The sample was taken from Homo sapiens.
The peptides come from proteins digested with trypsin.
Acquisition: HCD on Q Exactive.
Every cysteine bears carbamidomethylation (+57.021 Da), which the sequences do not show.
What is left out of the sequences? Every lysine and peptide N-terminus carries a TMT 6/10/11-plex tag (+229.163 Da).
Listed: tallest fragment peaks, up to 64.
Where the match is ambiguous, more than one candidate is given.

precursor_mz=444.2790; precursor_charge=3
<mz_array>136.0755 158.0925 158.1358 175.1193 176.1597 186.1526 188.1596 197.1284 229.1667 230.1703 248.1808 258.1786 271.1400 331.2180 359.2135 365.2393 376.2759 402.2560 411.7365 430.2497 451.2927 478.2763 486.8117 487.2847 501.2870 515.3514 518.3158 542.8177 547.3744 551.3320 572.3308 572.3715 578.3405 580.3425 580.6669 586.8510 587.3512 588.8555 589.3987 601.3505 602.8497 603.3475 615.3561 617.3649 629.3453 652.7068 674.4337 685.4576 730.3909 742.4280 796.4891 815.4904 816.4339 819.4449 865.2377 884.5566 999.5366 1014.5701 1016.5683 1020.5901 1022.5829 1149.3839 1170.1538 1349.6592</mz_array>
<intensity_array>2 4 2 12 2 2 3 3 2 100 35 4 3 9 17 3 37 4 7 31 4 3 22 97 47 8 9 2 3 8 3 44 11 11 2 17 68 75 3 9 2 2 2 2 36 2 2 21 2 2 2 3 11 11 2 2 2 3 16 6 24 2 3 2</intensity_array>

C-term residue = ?
Lysine (K).

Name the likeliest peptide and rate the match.
1. EAAQLGRK 99%

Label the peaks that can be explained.
  230.17 cleaved tag
  258.18 y2-NH3++
  271.14 AAQ internal
  331.22 a1
  359.21 b1
  376.28 y1
  402.26 a2
  430.25 b2
  451.29 y6++
  478.28 b7++
  486.81 y7++
  501.29 b3
  515.35 y2-NH3
  572.37 y3-NH3
  589.40 y3
  601.35 a4
  629.35 b4
  685.46 y4-NH3
  742.43 b5
  884.56 y6-NH3

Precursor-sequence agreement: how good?
Taking 444.2784 as the calculated m/z, the error equals +1.3 ppm.

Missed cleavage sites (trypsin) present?
1, located after R7.